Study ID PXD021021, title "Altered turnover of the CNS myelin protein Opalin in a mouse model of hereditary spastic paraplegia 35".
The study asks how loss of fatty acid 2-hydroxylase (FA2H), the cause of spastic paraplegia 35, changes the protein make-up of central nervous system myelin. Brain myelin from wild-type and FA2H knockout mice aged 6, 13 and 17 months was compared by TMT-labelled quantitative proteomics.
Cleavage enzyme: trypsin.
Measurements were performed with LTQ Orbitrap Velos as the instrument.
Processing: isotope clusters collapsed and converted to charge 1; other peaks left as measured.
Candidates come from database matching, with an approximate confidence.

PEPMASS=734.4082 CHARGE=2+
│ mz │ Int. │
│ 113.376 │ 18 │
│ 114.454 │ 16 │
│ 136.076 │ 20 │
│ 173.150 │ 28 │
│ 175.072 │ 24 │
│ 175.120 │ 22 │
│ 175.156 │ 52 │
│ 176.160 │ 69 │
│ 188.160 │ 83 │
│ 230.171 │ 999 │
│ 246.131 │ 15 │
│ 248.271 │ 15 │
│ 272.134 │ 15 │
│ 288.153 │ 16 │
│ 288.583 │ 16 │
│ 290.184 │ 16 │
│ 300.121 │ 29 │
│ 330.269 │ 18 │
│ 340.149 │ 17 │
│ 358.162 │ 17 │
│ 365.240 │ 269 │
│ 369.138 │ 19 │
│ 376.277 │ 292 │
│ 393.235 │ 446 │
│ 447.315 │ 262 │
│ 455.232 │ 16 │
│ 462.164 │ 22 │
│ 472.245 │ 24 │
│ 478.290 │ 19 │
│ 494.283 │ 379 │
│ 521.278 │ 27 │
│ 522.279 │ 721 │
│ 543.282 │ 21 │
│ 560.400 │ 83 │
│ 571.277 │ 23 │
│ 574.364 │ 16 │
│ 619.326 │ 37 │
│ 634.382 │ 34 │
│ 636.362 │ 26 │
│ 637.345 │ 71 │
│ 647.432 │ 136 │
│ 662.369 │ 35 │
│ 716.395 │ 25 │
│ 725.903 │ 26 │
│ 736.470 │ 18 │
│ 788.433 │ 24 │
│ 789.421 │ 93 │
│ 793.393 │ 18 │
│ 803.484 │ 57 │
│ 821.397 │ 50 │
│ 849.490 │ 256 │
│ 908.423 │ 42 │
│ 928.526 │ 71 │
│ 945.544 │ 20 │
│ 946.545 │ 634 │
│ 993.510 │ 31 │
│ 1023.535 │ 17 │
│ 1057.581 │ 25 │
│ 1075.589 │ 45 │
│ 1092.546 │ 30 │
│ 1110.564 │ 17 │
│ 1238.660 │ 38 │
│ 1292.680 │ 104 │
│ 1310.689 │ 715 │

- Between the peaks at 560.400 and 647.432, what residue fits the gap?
  Here the gap is 87.032, a match for serine (S) with its residue mass of 87.032.

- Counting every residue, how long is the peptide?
  The peptide is 9 residues long.

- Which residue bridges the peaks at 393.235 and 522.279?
  A difference of 129.044 is observed; it matches glutamate (E), residue mass 129.043.

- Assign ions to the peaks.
  230.171	intact tag
522.279	b2
946.545	y7
393.235	b1
494.283	a2
376.277	y1
365.240	a1
447.315	y2
849.490	y6
647.432	y4
560.400	y3
928.526	y7-18
821.397	b5
1075.589	y8
908.423	b6
619.326	b3
1092.546	b8
300.121	int. PN(+0.98)S
725.903	parent-17(2+)
1057.581	y8-18
175.072	int. SS
571.277	int. PN(+0.98)SSLA
136.076	imm. Y
793.393	a5

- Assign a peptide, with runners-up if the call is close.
  (+229.16)-YEPN(+0.98)SSLAK(+229.16)
Probability: 90%
Alternatives: n/a

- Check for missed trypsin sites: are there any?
  It has none.

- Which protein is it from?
  1-phosphatidylinositol 4,5-bisphosphate phosphodiesterase beta-1 (Plcb1, Q9Z1B3), residues 278 to 286; the same sequence is also encoded elsewhere (other genes: 1).

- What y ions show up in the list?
  y1, y2, y3, y4, y6, y7 and y8.

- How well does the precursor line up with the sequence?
  The error is -0.3 ppm relative to the theoretical m/z of 734.4084.